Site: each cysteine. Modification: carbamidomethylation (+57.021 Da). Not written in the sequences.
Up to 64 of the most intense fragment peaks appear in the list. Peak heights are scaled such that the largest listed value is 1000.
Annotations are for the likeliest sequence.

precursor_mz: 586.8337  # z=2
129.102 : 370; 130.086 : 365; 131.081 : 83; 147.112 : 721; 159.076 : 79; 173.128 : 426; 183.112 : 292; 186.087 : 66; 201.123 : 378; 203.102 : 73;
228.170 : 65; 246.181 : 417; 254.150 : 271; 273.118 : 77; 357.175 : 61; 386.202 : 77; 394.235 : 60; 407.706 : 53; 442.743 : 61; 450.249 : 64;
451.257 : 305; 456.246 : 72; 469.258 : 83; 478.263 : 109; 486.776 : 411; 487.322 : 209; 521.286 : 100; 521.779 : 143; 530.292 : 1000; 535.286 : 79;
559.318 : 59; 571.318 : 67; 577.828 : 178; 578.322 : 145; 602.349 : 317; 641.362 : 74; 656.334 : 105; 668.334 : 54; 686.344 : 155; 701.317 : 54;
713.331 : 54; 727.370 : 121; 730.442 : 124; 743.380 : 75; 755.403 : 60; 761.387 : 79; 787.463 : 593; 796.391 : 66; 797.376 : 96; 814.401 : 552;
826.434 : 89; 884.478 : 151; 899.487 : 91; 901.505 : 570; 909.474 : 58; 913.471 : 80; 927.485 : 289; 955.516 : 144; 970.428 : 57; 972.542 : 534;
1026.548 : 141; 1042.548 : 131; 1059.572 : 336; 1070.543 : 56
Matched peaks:
  147.112 y1 +K
  246.181 y2 +V
  487.322 y4 +QI
  602.349 y5 +D
  730.442 y6 +K
  787.463 y7 +G
  394.235 y7^2+
  901.505 y8 +N
  451.257 y8^2+
  972.542 y9 +A
  486.776 y9^2+
  1059.572 y10 +S
  530.292 y10^2+
  201.123 b2 +LS
  386.202 b4 +AN
  571.318 b6 +GK
  686.344 b7 +D
  814.401 b8 +Q
  407.706 b8^2+
  927.485 b9 +I
  1026.548 b10 +V
  129.102 y1-H2O
  130.086 y1-NH3
  228.170 y2-H2O
  884.478 y8-NH3
  442.743 y8-NH3^2+
  955.516 y9-NH3
  478.263 y9-NH3^2+
  1042.548 y10-NH3
  521.286 y10-H2O^2+
  521.779 y10-NH3^2+
  183.112 b2-H2O
  254.150 b3-H2O
  668.334 b7-H2O
  796.391 b8-H2O
  797.376 b8-NH3
  909.474 b9-H2O
  173.128 a2
  899.487 a9
  577.828 precursor-H2O^2+
  578.322 precursor-NH3^2+
  131.081 int. SA-CO
  159.076 int. SA
  186.087 int. AN
  273.118 int. SAN
  357.175 int. DQI
  456.246 int. DQIV
First choice: LSANGKDQIVK 0.99
Chemical formula: C50H89N15O17
Share of listed intensity explained: 90%
From protein: Transcriptional regulator, Crp/Fnr family (Fjoh_2535, A5FGV8)
Location: 64-74
Species: Flavobacterium johnsoniae
Stretches of unproven order: none

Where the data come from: Sample: Flavobacterium johnsoniae UW101. Recorded for this sample: strain: UW101; extract: SDS-PAGE gel bands, trypsin digest. Protease: trypsin. The measurements were made on Orbitrap Fusion Lumos.